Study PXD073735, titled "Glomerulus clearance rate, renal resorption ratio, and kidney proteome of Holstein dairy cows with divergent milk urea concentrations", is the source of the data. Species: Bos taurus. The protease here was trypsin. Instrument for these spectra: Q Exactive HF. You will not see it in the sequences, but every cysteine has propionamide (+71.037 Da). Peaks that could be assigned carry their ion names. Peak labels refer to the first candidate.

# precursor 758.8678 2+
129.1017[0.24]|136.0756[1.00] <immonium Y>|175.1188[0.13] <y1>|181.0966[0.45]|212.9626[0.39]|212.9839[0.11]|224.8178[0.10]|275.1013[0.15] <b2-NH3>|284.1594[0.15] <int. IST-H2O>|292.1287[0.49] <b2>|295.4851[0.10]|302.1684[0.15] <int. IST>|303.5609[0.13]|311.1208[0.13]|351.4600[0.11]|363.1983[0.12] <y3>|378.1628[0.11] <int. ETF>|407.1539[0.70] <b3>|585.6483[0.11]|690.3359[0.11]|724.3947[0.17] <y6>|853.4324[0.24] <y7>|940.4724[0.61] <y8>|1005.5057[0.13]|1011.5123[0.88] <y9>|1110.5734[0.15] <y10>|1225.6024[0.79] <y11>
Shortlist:
- YQDVASETFISTR | secure
Modifications: none
Precursor error: +0.3 ppm
Intensity explained: 73%
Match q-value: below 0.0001
Protein match: Threonine synthase like 1 (THNSL1, A0AAA9T2U9)
Species: Bos taurus
Observed mass: 1515.721 Da